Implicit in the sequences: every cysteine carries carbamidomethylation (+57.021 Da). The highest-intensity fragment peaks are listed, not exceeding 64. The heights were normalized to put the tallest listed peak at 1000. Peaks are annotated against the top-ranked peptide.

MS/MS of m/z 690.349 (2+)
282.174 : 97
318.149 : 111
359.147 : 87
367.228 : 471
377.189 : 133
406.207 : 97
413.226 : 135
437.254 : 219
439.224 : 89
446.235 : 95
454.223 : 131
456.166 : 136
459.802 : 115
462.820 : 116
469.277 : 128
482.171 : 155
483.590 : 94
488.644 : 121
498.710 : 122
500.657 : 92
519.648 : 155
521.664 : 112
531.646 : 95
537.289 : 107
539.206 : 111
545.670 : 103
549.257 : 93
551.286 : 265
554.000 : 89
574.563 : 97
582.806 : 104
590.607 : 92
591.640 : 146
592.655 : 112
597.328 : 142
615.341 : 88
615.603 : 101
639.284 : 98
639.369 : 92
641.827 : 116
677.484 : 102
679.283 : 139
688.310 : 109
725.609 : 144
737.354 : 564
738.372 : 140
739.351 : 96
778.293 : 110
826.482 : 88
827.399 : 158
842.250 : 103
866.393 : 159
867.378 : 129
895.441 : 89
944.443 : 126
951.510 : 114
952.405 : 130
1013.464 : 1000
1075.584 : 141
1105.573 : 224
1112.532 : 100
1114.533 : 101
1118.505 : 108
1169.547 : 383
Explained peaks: 551.286 is y5, 737.354 is y6, 866.393 is y7, 1013.464 is y8, 1112.532 is y9, 1169.547 is y10, 641.827 is y11++, 367.228 is b4, 944.443 is b8
Assignment: PLGVFEWDAFAK 99%
Calculated monoisotopic mass: 1378.6921 Da
Backbone bonds with an ion: 8 of 11
Measured neutral mass: 1378.683 Da
Specificity: one end was not made by the enzyme
Stretches of unproven order: A9-K12

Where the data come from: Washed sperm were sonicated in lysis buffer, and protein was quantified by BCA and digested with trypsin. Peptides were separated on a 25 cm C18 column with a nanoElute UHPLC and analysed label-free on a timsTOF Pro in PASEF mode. Sample conditions: organism: Macaca fascicularis; material: sperm. Enzymatic digestion was performed using trypsin. Data were collected on timsTOF Pro.